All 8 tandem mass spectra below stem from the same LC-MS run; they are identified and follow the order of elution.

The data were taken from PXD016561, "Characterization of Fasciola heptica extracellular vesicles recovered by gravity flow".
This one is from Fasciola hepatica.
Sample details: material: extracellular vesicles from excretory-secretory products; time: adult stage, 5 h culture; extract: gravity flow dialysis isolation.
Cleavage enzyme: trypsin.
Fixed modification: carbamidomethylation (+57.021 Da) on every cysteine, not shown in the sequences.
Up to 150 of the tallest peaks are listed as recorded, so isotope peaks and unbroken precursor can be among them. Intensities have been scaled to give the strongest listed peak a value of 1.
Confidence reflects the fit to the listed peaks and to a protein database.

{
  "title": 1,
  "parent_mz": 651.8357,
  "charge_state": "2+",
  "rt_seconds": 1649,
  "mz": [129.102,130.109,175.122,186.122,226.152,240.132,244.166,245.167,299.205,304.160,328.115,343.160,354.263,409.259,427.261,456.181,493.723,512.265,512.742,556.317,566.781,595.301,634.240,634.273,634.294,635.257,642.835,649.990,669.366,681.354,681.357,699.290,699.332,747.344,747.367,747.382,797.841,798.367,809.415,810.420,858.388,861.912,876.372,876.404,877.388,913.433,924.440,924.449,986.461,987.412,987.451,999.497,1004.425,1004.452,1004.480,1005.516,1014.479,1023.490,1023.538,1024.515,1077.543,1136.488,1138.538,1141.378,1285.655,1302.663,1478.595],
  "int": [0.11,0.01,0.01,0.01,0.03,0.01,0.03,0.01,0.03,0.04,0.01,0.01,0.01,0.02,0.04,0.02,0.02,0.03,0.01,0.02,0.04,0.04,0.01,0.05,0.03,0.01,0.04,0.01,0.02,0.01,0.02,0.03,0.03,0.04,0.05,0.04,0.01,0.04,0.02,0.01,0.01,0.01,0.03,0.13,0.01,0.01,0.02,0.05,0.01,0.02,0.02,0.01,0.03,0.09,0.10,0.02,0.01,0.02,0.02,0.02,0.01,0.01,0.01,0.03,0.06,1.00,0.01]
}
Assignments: 175.122: y1, 299.205: b3, 304.160: y2, 409.259: b4-H2O, 427.261: b4, 493.723: y8-H2O++, 556.317: b5, 566.781: y9++, 595.301: y10++, 634.273: y5, 642.835: precursor-H2O++, 747.367: y6, 858.388: y7-H2O, 876.404: y7, 986.461: y8-H2O, 987.451: y8-NH3, 999.497: b9, 1004.452: y8, 1302.663: precursor
Best hit: LGKQELSNEER
ID confidence: almost certain, 99%
PTMs: none | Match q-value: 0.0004

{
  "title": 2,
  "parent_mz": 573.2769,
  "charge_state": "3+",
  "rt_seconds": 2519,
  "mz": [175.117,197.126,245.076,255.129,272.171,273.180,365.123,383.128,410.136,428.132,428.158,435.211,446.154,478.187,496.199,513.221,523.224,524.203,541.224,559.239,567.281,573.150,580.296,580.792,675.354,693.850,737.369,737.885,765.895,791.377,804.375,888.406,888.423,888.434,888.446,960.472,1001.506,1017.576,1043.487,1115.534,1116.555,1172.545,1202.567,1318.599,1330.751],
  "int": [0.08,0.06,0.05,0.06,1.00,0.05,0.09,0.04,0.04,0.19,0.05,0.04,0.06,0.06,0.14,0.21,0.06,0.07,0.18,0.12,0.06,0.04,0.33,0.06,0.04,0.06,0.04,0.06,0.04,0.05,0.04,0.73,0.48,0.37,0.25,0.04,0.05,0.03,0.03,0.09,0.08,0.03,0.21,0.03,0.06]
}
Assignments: 175.117: y1, 245.076: b2, 272.171: y2, 428.132: b4-H2O, 446.154: b4, 541.224: b5-H2O, 559.239: b5, 567.281: precursor-H2O+++, 580.296: y9++, 693.850: y11++, 737.369: y12++
Best hit: EDSNIPVQEYRDPR
ID confidence: highly likely, 90%
PTMs: none | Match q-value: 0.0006

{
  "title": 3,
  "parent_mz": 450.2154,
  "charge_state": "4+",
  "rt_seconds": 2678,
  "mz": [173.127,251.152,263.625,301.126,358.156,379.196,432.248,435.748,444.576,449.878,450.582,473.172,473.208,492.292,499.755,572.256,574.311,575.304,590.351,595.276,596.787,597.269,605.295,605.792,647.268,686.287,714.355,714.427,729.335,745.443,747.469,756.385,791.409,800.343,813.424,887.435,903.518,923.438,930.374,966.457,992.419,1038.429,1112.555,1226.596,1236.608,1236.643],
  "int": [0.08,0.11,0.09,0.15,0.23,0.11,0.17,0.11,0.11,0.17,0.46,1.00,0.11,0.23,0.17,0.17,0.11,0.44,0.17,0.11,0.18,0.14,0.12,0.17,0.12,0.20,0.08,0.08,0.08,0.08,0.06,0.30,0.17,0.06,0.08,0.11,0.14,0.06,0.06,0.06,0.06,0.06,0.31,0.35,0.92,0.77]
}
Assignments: 301.126: b2, 358.156: b3, 473.172: b4, 499.755: y9++, 572.256: b5, 605.295: y11-NH3++, 605.792: y11-NH3++ 13C, 686.287: b6, 756.385: y7, 800.343: b7, 1112.555: y10, 1226.596: y11
Best hit: HYGDVNNELHICAGAK
ID confidence: highly likely, 90%
PTMs: only the fixed ones | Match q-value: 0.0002

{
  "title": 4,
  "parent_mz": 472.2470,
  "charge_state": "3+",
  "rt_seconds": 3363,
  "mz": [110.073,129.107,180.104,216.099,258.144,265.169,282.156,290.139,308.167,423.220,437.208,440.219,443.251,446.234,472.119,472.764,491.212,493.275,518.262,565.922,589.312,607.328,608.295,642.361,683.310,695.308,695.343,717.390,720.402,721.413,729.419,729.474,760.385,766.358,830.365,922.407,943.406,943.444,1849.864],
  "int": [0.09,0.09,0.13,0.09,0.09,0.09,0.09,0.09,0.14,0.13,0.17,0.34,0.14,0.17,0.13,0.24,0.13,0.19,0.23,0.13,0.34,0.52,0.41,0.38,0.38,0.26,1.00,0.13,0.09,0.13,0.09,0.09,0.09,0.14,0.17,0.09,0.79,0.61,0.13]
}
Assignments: 110.073: imm(H), 258.144: y2-NH3, 308.167: b3, 446.234: y8-H2O++, 493.275: y4, 589.312: b6-H2O, 607.328: b6, 608.295: y5, 695.343: y6, 720.402: b7
Best hit: GIHPTTISDAFQK
ID confidence: highly likely, 90%
PTMs: none | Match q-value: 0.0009

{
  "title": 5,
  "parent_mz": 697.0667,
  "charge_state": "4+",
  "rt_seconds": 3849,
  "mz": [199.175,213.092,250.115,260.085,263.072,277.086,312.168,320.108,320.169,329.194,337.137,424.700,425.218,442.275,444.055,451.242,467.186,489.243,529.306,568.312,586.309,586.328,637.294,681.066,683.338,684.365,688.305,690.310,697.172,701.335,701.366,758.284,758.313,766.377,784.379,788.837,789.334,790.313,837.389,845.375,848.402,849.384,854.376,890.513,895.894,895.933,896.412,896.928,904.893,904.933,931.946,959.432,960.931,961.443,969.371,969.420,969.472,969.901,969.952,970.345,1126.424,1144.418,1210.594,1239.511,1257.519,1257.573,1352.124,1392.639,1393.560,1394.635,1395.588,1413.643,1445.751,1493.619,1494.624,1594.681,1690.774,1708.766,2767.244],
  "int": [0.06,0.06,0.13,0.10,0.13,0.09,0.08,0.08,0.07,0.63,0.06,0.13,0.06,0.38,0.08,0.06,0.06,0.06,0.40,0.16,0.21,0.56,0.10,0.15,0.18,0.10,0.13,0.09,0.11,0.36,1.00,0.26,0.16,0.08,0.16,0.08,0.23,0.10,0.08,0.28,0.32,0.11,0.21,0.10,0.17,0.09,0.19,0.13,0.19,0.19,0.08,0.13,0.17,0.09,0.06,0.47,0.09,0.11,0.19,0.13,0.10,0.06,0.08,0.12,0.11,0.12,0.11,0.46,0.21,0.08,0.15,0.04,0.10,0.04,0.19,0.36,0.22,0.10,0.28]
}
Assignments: 250.115: a2, 260.085: internal DGS, 277.086: internal EM(ox), 312.168: y3-NH3, 329.194: y3, 424.700: y8++, 442.275: y4, 529.306: y5, 568.312: y6-H2O, 586.328: y6, 637.294: internal PDSSIH, 681.066: precursor-CH4SO++++, 683.338: y7-H2O, 701.366: y7, 758.284: b6, 788.837: b14-H2O++, 789.334: b14-NH3++, 845.375: b15-H2O++, 848.402: y8, 854.376: b15++, 895.894: b16-H2O++, 896.412: b16-NH3++, 904.893: b16++, 959.432: y9-H2O, 960.931: b17-NH3++, 969.420: b17++, 970.345: b8, 1126.424: b10-H2O, 1144.418: b10, 1239.511: b11-H2O, 1257.519: b11, 1493.619: b13, 1594.681: b14, 1690.774: b15-NH3
Best hit: NYNHNDPDSSIHVTLTEM(ox)DGSLGPR
ID confidence: almost certain, 99%
PTMs: oxidation on M18 | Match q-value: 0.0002

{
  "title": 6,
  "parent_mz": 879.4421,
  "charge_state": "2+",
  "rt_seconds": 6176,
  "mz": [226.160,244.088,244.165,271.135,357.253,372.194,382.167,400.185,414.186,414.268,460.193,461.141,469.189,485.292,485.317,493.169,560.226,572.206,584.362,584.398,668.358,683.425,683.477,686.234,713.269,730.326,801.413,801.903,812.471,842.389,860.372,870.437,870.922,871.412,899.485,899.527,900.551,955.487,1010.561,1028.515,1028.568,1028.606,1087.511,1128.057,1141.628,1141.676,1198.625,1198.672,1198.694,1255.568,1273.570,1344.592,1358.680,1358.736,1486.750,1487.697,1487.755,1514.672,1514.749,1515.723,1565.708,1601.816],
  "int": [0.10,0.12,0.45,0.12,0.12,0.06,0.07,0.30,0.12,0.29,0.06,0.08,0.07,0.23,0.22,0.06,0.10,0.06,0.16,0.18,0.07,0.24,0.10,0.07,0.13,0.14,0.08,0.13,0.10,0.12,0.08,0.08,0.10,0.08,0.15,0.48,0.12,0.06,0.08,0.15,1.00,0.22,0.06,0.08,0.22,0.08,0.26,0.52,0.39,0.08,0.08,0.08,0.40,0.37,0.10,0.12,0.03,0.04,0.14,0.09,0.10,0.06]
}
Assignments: 244.165: y2, 271.135: b3, 357.253: y3, 382.167: b4-H2O, 400.185: b4, 414.268: y4, 485.317: y5, 560.226: b5, 730.326: b7, 801.413: y15++, 870.437: precursor-H2O++, 870.922: precursor-NH3++, 899.527: y9, 1010.561: y10-H2O, 1028.568: y10, 1141.628: y11, 1198.672: y12, 1255.568: b12-H2O, 1273.570: b12, 1344.592: b13, 1358.680: y13, 1514.749: b15, 1601.816: y15
Best hit: GVNECGIESEVVAGLPK
ID confidence: almost certain, 99%
PTMs: only the fixed ones | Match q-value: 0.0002

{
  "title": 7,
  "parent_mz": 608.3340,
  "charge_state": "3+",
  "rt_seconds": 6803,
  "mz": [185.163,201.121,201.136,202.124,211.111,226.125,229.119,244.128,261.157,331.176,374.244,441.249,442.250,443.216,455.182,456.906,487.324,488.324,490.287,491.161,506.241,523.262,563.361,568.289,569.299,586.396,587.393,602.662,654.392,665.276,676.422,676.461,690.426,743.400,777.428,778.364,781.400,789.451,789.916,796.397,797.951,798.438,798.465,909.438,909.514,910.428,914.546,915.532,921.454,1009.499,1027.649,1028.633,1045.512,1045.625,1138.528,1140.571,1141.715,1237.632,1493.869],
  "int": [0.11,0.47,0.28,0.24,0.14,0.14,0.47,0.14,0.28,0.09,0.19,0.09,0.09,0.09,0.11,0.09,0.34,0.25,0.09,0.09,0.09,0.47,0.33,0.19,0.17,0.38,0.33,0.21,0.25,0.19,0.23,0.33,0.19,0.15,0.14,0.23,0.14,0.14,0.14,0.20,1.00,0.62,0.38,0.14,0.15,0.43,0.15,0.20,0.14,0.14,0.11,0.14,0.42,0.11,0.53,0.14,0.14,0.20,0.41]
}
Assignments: 201.121: a2, 211.111: b2-H2O, 229.119: b2, 244.128: y2-NH3, 261.157: y2, 374.244: y3, 487.324: y4, 586.396: y5, 602.662: precursor-NH3+++, 778.364: b7-H2O, 789.451: y14-NH3++, 796.397: b7, 797.951: y14++, 914.546: y8, 1138.528: b10, 1237.632: b11, 1493.869: y13
Best hit: DLTDTHLLNDVVLINK
ID confidence: almost certain, 99%
PTMs: none | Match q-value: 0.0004

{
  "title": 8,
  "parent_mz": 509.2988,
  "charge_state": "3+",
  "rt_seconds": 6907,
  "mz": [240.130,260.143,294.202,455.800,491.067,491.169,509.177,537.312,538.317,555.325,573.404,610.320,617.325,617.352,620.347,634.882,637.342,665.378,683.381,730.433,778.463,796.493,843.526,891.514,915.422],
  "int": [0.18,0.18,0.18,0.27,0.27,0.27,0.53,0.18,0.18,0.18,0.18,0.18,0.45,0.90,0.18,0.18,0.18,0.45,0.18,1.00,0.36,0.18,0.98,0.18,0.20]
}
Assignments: 240.130: b2-H2O, 537.312: b5-H2O, 555.325: b5, 617.352: y5, 634.882: y11++, 665.378: b6-H2O, 683.381: b6, 730.433: y6, 778.463: b7-H2O, 843.526: y7, 891.514: b8-H2O
Best hit: EKPSLQILLDEIK
ID confidence: highly likely, 90%
PTMs: none | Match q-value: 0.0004